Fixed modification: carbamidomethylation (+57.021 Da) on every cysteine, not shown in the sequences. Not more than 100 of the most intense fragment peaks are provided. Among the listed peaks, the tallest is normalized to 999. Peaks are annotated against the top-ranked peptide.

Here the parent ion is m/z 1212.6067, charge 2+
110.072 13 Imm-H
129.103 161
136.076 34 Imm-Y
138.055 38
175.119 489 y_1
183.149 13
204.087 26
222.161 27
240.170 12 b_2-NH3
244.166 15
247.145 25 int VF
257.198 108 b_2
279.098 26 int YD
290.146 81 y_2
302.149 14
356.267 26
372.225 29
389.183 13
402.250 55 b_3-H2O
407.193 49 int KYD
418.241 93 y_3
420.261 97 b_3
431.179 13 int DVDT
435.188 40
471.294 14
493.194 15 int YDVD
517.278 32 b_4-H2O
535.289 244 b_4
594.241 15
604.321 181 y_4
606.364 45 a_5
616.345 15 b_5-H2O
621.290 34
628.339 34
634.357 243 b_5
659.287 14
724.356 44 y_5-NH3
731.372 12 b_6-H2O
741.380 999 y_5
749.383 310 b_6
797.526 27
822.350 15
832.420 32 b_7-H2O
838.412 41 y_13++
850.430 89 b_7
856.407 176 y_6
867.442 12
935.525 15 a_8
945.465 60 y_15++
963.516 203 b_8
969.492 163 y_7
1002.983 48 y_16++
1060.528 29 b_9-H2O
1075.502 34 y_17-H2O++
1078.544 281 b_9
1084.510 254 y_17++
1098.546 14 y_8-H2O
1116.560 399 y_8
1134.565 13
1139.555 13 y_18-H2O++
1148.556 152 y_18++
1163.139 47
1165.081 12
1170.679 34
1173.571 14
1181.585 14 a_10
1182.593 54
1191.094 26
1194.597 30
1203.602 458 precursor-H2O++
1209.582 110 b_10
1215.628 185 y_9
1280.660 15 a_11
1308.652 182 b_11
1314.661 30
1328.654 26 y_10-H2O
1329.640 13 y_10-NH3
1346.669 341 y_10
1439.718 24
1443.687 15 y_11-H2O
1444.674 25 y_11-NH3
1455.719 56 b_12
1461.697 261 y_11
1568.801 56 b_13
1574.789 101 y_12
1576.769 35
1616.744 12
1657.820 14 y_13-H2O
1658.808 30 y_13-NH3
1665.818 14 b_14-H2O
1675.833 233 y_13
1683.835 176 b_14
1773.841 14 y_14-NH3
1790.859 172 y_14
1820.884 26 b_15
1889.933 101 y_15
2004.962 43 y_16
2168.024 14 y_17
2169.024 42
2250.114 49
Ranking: {"KKYDVDTLDMVFLDHWKDR": "almost certain"}
Modifications: none
Calculated monoisotopic mass: 2423.1944 Da
Protein match: Catechol O-methyltransferase (COMT, P21964)
Species: Homo sapiens
Observed mass: 2423.199 Da

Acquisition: Sample source (organism): Homo sapiens. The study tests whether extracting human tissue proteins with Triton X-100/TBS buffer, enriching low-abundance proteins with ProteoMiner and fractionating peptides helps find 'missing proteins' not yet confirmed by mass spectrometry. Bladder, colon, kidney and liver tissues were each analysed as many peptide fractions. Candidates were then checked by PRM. Sample details: material: bladder tissue; method: LC-MS/MS, Q Exactive HF. The protease used was trypsin. Fragmented using HCD.